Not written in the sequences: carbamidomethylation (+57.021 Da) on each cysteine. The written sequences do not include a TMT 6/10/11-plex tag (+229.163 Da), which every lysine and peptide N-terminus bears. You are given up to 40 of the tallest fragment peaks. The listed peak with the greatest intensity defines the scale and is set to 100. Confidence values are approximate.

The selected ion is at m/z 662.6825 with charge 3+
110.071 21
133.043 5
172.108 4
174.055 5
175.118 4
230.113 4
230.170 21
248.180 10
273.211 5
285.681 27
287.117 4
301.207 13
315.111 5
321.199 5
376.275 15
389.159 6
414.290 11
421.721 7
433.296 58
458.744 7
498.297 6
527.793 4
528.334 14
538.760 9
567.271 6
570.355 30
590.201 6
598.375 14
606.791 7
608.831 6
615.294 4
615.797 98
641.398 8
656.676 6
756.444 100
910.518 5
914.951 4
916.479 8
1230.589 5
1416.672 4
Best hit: AINLDPGCGW[Dioxidation]AHGK [very likely]
Elemental formula: C81[13C]8H138N22[15N]2O25S
Mass error: +3.1 ppm
Neutral mass: 1985.026 Da
Labelled peaks:
- imm. H, 110.071
- imm. C(cam), 133.043
- whole tag, 230.170
- a1+, 273.211
- y3++, 285.681
- b1+, 301.207
- internal-PGC, 315.111
- y4++, 321.199
- y1+, 376.275
- b2+, 414.290
- y5-NH3++, 421.721
- y2+, 433.296
- y6++, 458.744
- b3+, 528.334
- y7++, 538.760
- y8++, 567.271
- y3+, 570.355
- internal-PGCGW[Dioxidation], 590.201
- y9++, 615.797
- y4+, 641.398
- precursor-H2O+++, 656.676
- b5+, 756.444
- b7+, 910.518
- y6+, 916.479
- y9+, 1230.589
- b11+, 1416.672

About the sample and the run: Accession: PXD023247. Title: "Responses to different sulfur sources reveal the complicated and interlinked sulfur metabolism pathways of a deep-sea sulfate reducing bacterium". Material from Oceanidesulfovibrio marinus was analysed. Recorded for this sample: run type: fraction series; strain: CS1; material: cells. Proteins were cut into peptides with trypsin. Fragment spectra were generated by HCD and measured on Q Exactive Plus.